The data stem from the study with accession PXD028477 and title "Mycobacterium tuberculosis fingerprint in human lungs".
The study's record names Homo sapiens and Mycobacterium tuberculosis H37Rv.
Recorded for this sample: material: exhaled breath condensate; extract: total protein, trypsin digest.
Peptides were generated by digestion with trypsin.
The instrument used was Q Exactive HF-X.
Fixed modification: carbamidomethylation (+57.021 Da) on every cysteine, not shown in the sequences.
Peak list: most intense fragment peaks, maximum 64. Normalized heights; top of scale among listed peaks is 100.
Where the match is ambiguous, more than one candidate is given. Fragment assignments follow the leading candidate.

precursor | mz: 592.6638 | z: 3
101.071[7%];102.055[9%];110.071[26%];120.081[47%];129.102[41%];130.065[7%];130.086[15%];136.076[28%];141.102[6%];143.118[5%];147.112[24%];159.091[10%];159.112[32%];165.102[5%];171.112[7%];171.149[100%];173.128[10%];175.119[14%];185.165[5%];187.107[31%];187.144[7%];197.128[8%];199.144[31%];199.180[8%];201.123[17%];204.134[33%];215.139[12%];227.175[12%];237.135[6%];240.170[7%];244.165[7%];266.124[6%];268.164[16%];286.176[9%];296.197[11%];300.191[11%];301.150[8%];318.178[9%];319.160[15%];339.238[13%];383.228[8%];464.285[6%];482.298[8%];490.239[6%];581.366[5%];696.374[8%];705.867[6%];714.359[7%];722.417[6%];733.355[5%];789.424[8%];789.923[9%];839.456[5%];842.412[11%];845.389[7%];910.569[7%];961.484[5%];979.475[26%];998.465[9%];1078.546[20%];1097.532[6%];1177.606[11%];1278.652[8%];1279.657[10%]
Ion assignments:
m/z 147.112: y1+
m/z 204.134: y2+
m/z 318.178: y3+
m/z 714.359: y6+
m/z 842.412: y7+
m/z 979.475: y8+
m/z 490.239: y8++
m/z 1078.546: y9+
m/z 1177.606: y10+
m/z 1278.652: y11+
m/z 696.374: y12++
m/z 789.424: y14++
m/z 199.144: b2+
m/z 286.176: b3+
m/z 129.102: y1-H2O+
m/z 130.086: y1-NH3+
m/z 187.107: y2-NH3+
m/z 301.150: y3-NH3+
m/z 268.164: b3-H2O+
m/z 581.366: b6-H2O+
m/z 171.149: a2+
m/z 173.128: internal TV-CO
m/z 187.144: internal LT-CO
m/z 197.128: internal LT-H2O
m/z 201.123: internal TV
m/z 215.139: internal LT
m/z 237.135: internal VH
m/z 266.124: internal HQ
m/z 300.191: internal SVL
m/z 101.071: immonium Q
m/z 110.071: immonium H
m/z 159.091: immonium W
m/z 789.923: y14++ M+1
m/z 1279.657: y11+ M+1
Best hit: VVSVLTVVHQD(-18.01)WLNGK (highly likely)
Elemental formula: C82H130N22O22
Error: -1.9 ppm
Bond coverage: 12 of 15
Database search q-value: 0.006
From protein: Immunoglobulin heavy constant gamma 2 (IGHG2, P01859)
Species: Homo sapiens
Residues the ladder does not order: D11-L13